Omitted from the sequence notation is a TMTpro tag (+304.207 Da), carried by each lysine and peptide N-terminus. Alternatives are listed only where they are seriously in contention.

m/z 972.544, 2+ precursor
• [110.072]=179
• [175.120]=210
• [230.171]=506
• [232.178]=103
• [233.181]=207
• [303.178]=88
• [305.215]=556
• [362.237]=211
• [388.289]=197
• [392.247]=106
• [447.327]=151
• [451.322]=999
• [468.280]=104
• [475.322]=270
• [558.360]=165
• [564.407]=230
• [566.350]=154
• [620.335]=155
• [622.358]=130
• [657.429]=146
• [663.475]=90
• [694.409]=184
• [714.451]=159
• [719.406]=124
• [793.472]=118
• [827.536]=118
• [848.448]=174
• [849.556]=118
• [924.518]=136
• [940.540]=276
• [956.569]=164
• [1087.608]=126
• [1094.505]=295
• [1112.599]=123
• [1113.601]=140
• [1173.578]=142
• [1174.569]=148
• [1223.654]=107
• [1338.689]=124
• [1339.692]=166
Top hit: GLM(ox)VGIEMVQDK 90%
Monoisotopic mass: 1943.0717 Da; Matched intensity: 44%; Observed mass: 1943.073 Da
Peak assignments: intact tag = 305.215 | b1+ = 362.237 | a2+ = 447.327 | y1+ = 451.322 | b2+ = 475.322 | b3-CH4SO+ = 558.360 | y2+ = 566.350 | b3+ = 622.358 | b4-CH4SO+ = 657.429 | y3+ = 694.409 | b5-CH4SO+ = 714.451 | y4+ = 793.472 | b6-CH4SO+ = 827.536 | y5+ = 924.518
Probably mixed in: SNNVEMDWVLK, charge 2, m/z 972.03; its peaks: y2+ = 564.407 | b3+ = 620.335 | y3+ = 663.475 | b4+ = 719.406 | b5+ = 848.448 | y4+ = 849.556

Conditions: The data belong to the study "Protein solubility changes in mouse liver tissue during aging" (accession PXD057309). The sample under study is from Mus musculus. Recorded for this sample: run type: fraction series; material: liver; fraction: 48. Digestion: trypsin. The instrument in this experiment was Orbitrap Exploris 480; ions were fragmented by HCD.